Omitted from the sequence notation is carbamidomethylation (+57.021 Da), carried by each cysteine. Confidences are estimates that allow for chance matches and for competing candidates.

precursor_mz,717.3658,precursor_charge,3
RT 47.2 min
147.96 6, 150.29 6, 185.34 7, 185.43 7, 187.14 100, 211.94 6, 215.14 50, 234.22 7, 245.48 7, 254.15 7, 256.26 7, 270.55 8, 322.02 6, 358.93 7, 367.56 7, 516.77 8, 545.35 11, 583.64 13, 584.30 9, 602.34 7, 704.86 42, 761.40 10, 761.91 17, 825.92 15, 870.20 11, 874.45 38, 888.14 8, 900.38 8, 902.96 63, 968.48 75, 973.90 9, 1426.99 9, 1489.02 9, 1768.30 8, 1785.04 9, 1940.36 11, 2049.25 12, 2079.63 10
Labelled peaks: {"545.35": "y4", "516.77": "y9 2+", "704.86": "y13 2+", "761.40": "y14 2+", "825.92": "y15 2+", "874.45": "y16 2+", "902.96": "y17 2+", "968.48": "y18 2+", "215.14": "b2", "187.14": "a2", "761.91": "y14 2+ M+1"}
Leading candidate: TLMGPELSAAFGVSEDTLRR [fairly high, 90%]
Modifications: none
Theoretical neutral mass: 2149.0838 Da
Matched intensity: 66%
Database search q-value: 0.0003

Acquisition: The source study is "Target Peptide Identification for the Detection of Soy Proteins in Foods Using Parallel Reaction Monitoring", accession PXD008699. Taxonomy: Glycine max. The study sought target peptides for detecting soy protein in foods such as a cookie matrix using parallel reaction monitoring. Soy ingredients were extracted and digested and analysed by data-dependent discovery LC-MS/MS to find candidate peptides. Experimental condition: material: seed (soy ingredient); extract: Tris-HCl urea DTT PVPP buffer, tryptic digest. Proteins were cut into peptides with trypsin. Spectra were recorded on Q Exactive using HCD fragmentation.